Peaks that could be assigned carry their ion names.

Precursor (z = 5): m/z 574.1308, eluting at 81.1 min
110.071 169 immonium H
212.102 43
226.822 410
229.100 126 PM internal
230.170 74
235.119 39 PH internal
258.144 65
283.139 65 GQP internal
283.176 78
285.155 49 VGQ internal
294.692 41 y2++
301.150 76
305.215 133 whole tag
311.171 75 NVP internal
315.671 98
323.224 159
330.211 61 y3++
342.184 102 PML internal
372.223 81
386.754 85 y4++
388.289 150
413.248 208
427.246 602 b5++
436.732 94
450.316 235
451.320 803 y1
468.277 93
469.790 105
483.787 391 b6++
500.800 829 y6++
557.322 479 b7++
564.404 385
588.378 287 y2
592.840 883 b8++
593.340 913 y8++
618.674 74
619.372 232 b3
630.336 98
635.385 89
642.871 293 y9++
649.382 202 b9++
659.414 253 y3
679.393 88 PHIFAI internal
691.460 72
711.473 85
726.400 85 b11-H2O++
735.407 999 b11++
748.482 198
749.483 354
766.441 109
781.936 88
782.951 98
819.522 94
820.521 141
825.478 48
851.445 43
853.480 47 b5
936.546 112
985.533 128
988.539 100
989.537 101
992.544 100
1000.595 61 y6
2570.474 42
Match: [TMTpro]-TNVPHIFAIGDIVGQPMLAHK[TMTpro], 99%
PTMs: a TMTpro tag on the N-terminus and a TMTpro tag on K21; Monoisotopic mass: 2865.6184 Da; Error: -0.3 ppm; Explained intensity: 65%; Backbone bonds with an ion: 14 of 20; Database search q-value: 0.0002; Neutral mass: 2865.618 Da

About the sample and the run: The peptides come from proteins digested with trypsin. Acquisition instrument: Orbitrap Fusion Lumos.